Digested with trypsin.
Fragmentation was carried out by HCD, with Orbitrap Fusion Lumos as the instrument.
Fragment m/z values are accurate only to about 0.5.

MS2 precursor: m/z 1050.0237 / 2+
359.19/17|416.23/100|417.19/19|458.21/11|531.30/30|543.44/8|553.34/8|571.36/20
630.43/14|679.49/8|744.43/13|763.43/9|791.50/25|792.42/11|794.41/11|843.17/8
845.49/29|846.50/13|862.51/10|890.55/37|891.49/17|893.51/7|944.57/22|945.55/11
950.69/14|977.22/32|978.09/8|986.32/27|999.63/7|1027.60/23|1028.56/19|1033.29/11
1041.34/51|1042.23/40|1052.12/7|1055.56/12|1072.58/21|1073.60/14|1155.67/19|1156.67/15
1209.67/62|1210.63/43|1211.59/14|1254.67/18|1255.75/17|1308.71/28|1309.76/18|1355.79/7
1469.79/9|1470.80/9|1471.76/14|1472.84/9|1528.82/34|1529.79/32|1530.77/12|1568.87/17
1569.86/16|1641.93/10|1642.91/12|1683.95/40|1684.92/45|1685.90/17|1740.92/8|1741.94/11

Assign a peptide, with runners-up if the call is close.
KAEELGYVHQVTNVDGPDK - 99%

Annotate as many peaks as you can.
y3 at 359.19, y4 at 416.23, y5 at 531.30, y6 at 630.43, y7 at 744.43, y8 at 845.49, y9 at 944.57, y10 at 1072.58, y11 at 1209.67, y12 at 1308.71, y13 at 1471.76, y14 at 1528.82, y15 at 1641.93, y17++ at 950.69, y18++ at 986.32, b4 at 458.21, b5 at 571.36, b7 at 791.50, b8 at 890.55, b9 at 1027.60, b10 at 1155.67, b11 at 1254.67, b12 at 1355.79, b13 at 1469.79, b14 at 1568.87, b15 at 1683.95, b16 at 1740.92, y10-NH3 at 1055.56, b5-H2O at 553.34, a5 at 543.44, a7 at 763.43, a8 at 862.51, a9 at 999.63, b18++ or y18-H2O++ at 977.22, precursor-H2O++ at 1041.34, y4 iso1 at 417.19, b7 iso1 at 792.42, y8 iso1 at 846.50, b8 iso1 at 891.49, y9 iso1 at 945.55, b9 iso1 at 1028.56, y10 iso1 at 1073.60, b10 iso1 at 1156.67, y11 iso1 at 1210.63, b11 iso1 at 1255.75, y12 iso1 at 1309.76, b13 iso1 at 1470.80, y13 iso1 at 1472.84, y14 iso1 at 1529.79, b14 iso1 at 1569.86, y15 iso1 at 1642.91, b15 iso1 at 1684.92

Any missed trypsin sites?
n = 1; after K1.

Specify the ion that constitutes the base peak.
The peak at m/z 416.23 comes from y4, that is, the last 4 residues (GPDK), charge 1+.

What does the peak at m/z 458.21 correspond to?
The peak at m/z 458.21 is b4: the first 4 residues (KAEE), charge 1+.